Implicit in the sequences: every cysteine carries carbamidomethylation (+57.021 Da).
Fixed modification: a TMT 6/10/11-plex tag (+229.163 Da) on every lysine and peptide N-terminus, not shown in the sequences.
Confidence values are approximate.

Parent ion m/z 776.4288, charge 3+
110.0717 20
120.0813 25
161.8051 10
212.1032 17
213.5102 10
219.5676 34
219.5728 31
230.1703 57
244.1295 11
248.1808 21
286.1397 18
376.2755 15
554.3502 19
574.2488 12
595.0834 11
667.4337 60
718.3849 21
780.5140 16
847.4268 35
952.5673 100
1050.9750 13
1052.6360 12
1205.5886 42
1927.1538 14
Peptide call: PGGLLLGDVAPNFEANTTVGR (strong, 90%)
Modifications: only the fixed ones; Precursor mass error: +6.9 ppm; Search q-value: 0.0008; Source protein: Peroxiredoxin-6 (PRDX6, P30041); Location: 2-22; Taxon: Homo sapiens; Order not fixed by the main ion series: P1-L4, G7-D8, V9-A10, P11-F13, A15-R21
Peak labels:
110.0717 20 unassigned
120.0813 25 immonium F
161.8051 10 unassigned
212.1032 17 internal PN
213.5102 10 unassigned
219.5676 34 unassigned
219.5728 31 unassigned
230.1703 57 tag ion
244.1295 11 unassigned
248.1808 21 unassigned
286.1397 18 internal LGD
376.2755 15 unassigned
554.3502 19 b4
574.2488 12 unassigned
595.0834 11 unassigned
667.4337 60 b5
718.3849 21 y7
780.5140 16 b6
847.4268 35 y8
952.5673 100 b8
1050.9750 13 unassigned
1052.6360 12 unassigned
1205.5886 42 y11
1927.1538 14 unassigned

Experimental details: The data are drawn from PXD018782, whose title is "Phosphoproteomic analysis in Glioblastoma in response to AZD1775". The sample analysed here came from Homo sapiens. Digest: trypsin. Fragmented using HCD.